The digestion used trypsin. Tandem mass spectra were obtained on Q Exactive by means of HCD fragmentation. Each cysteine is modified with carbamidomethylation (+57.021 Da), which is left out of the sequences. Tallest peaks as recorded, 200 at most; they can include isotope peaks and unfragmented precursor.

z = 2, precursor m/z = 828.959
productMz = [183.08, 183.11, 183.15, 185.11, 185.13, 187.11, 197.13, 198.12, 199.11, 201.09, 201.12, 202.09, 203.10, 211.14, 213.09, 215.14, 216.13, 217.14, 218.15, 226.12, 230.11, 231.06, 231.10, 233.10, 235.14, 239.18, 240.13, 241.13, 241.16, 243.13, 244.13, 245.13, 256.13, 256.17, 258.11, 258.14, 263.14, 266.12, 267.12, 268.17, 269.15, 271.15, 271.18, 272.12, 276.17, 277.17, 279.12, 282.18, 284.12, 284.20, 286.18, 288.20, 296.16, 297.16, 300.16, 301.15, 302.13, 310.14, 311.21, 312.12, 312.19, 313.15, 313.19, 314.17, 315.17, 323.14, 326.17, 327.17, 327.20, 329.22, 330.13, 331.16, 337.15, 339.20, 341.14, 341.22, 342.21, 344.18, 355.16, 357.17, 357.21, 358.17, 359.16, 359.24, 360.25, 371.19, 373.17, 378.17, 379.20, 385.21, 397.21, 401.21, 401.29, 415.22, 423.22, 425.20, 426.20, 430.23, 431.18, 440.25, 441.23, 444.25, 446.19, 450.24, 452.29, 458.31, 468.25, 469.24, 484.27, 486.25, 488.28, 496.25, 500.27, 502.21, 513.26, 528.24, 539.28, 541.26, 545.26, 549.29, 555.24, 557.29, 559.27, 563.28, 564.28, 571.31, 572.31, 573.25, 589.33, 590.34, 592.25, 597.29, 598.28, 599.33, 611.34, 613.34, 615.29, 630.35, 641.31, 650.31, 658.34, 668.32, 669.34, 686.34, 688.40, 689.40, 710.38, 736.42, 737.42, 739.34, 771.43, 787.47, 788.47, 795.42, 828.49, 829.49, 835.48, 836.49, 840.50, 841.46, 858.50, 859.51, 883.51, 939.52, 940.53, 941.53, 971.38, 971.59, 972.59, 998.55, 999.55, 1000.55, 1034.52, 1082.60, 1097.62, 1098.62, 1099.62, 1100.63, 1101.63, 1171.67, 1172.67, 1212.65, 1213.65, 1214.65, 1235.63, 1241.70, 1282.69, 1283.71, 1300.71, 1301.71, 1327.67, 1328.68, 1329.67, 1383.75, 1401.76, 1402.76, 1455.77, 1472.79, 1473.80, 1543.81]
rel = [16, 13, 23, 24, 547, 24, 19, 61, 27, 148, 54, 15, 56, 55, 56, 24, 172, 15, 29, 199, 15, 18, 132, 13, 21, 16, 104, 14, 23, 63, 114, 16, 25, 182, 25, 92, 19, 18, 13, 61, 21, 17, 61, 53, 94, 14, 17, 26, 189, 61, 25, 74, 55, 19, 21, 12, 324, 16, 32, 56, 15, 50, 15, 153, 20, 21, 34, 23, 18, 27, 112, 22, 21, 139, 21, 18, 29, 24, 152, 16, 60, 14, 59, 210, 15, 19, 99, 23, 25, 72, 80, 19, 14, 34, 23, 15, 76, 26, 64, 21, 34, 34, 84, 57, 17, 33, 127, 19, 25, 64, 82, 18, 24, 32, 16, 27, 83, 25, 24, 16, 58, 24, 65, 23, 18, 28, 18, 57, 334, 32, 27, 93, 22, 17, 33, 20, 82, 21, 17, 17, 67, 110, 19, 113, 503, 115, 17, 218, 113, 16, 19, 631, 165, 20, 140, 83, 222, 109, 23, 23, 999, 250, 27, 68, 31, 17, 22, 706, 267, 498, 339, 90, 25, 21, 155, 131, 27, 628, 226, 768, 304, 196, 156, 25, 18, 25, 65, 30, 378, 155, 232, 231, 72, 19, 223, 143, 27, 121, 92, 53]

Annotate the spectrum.
  183.08 EA-H2O internal
  183.11 VT-H2O internal
  185.13 b2
  201.09 EA internal
  201.12 VT internal
  202.09 EA internal M+1
  203.10 TE-CO internal
  213.09 TE-H2O internal
  215.14 EL-CO internal
  226.12 AAT-H2O internal
  231.10 TE internal
  243.13 EL internal
  244.13 AAT internal
  245.13 AAT internal M+1
  256.17 b3
  271.18 y2-NH3
  284.12 ATE-H2O internal
  284.20 LAV internal
  288.20 y2
  296.16 AEL-H2O internal
  302.13 ATE internal
  312.12 EAE-H2O internal
  314.17 AEL internal
  329.22 a4
  330.13 EAE internal
  339.20 b4-H2O
  342.21 y3-NH3
  357.21 b4
  359.24 y3
  360.25 y3 M+1
  373.17 AATE internal
  385.21 AELA internal
  401.21 VTEA internal
  415.22 TEAL internal
  431.18 TEAE internal
  468.25 b5-H2O
  486.25 b5
  488.28 y4
  539.28 b6-H2O
  557.29 b6
  589.33 y5
  658.34 a7
  668.32 b7-H2O
  686.34 b7
  688.40 y6
  689.40 y6 M+1
  787.47 y7
  788.47 y7 M+1
  840.50 y8-H2O
  858.50 y8
  859.51 y8 M+1
  971.59 y9
  972.59 y9 M+1
  1100.63 y10
  1101.63 y10 M+1
  1171.67 y11
  1172.67 y11 M+1
  1282.69 y12-H2O
  1300.71 y12
  1301.71 y12 M+1
  1383.75 y13-H2O
  1401.76 y13
  1402.76 y13 M+1
  1455.77 y14-NH3
  1472.79 y14
  1473.80 y14 M+1
  1543.81 y15

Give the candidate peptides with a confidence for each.
1. LAATEAELAVVTEALR: secure, 99%